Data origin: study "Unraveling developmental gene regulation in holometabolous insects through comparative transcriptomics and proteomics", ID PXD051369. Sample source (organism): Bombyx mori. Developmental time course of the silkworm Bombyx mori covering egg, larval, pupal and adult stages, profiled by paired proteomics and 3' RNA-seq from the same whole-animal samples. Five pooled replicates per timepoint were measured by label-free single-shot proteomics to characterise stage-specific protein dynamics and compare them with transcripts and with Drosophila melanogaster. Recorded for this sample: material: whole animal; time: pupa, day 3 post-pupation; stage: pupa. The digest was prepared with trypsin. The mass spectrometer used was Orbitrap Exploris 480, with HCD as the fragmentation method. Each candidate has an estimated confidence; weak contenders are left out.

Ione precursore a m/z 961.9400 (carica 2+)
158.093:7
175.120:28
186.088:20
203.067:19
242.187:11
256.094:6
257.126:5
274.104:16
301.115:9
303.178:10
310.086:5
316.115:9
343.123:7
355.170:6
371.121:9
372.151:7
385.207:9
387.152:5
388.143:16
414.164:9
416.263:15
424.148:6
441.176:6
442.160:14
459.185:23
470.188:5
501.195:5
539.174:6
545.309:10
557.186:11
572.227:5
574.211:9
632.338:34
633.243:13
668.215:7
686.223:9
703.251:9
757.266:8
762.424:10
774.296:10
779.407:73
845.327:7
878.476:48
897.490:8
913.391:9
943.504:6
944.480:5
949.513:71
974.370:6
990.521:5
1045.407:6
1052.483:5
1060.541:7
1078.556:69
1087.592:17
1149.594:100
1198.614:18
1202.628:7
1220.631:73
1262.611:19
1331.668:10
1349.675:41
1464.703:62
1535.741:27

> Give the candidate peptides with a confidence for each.
SDANADEAAEAVFSELQR
Est. probability: 99%

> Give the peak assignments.
175.120 [y1], 303.178 [y2], 416.263 [y3], 545.309 [y4], 632.338 [y5], 779.407 [y6], 878.476 [y7], 949.513 [y8], 1078.556 [y9], 1149.594 [y10], 1220.631 [y11], 1349.675 [y12], 1464.703 [y13], 1535.741 [y14], 203.067 [b2], 274.104 [b3], 388.143 [b4], 459.185 [b5], 574.211 [b6], 703.251 [b7], 774.296 [b8], 845.327 [b9], 974.370 [b10], 1045.407 [b11], 158.093 [y1-NH3], 1060.541 [y9-H2O], 1202.628 [y11-H2O], 1331.668 [y12-H2O], 256.094 [b3-H2O], 371.121 [b4-NH3], 441.176 [b5-H2O], 442.160 [b5-NH3], 557.186 [b6-NH3], 686.223 [b7-NH3], 757.266 [b8-NH3], 186.088 [int(AN)], 257.126 [int(ANA)], 301.115 [int(DAN)], 316.115 [int(ADE)], 372.151 [int(DANA)], 387.152 [int(ADEA)]